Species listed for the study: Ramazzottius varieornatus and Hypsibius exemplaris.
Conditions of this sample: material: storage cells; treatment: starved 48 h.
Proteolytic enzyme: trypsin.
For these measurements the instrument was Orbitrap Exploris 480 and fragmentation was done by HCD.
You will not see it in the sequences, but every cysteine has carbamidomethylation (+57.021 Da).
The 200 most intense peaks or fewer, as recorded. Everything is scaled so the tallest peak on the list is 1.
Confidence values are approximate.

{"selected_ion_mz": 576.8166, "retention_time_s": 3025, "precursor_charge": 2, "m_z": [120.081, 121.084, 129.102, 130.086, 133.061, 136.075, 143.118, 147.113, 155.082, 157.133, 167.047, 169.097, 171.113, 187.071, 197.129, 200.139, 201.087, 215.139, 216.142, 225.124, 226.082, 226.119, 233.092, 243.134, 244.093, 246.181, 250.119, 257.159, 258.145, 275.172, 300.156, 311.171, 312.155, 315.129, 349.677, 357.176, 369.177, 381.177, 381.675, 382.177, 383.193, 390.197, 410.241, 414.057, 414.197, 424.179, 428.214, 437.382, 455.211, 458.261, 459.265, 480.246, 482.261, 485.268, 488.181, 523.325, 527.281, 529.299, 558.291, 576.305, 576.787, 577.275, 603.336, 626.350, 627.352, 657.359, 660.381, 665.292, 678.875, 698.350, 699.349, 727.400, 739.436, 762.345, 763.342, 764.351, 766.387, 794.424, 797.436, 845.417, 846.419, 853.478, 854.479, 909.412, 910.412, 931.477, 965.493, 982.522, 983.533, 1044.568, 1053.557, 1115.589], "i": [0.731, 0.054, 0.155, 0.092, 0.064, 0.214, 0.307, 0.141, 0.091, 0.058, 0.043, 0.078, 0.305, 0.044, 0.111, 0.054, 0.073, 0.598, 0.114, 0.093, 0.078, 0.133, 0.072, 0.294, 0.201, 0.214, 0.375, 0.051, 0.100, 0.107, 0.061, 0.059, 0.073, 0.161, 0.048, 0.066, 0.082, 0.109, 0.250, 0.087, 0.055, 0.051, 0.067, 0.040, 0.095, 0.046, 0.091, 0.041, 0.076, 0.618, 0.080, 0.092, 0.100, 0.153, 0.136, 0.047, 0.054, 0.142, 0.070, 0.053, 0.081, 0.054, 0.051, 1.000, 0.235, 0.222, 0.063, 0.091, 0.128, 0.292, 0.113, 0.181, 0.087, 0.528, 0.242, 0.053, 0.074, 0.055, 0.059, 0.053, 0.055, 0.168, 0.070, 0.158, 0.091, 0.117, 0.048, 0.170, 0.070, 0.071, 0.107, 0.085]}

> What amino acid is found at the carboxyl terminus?
K = lysine.

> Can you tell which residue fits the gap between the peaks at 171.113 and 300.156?
The two peaks differ by 129.043; this matches glutamate (E), residue mass 129.043.

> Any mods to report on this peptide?
Negative.

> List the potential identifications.
#1 VAENLPAPDVK | almost certain

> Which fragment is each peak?
626.350 -> y6 | 458.261 -> y4 | 143.118 -> a2 | 171.113 -> b2 | 627.352 -> y6+i | 246.181 -> y2 | 982.522 -> y9 | 853.478 -> y8 | 315.129 -> AEN internal | 129.102 -> y1-H2O | 529.299 -> y5 | 147.113 -> y1 | 381.177 -> PAPD internal | 1053.557 -> y10 | 414.197 -> b4 | 480.246 -> PAPDV internal | 130.086 -> y1-NH3 | 428.214 -> AENL internal | 739.436 -> y7 | 459.265 -> y4+i | 312.155 -> PDV internal | 983.533 -> y9+i | 854.479 -> y8+i | 357.176 -> ENL internal | 300.156 -> b3 | 383.193 -> APDV internal | 527.281 -> b5 | 965.493 -> y9-NH3